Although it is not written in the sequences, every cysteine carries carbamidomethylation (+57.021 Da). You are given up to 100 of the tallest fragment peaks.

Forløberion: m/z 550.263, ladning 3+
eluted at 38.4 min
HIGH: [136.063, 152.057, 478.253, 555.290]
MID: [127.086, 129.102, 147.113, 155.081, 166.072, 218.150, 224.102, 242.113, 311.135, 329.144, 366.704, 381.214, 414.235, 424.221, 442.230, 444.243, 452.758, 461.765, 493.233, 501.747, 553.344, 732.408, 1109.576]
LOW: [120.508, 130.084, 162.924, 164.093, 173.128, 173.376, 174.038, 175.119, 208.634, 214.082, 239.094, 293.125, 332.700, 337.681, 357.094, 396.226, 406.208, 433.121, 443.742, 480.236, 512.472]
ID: PGSSIPGS(ph)PGHTIYAK
Estimated confidence: 99%
Other candidates: none close
Elemental formula: C70H110N19O25P | From protein: Actin-binding LIM protein 1 (ABLIM1, O14639) | Protein positions: 360-375 | Observed mass: 1647.767 Da
Fragment annotation: 147.113: y1, 218.150: y2, 381.214: y3, 732.408: y6, 366.704: y6^2+, 443.742: y8^2+, 155.081: b2, 242.113: b3, 329.144: b4, 442.230: b5, 129.102: y1-H2O, 130.084: y1-NH3, 478.253: y9-H3PO4^2+, 1109.576: y11-H3PO4, 555.290: y11-H3PO4^2+, 224.102: b3-H2O, 311.135: b4-H2O, 424.221: b5-H2O, 127.086: a2, 414.235: a5

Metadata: Derived from Homo sapiens. The protease used was trypsin. Run on Q Exactive Plus.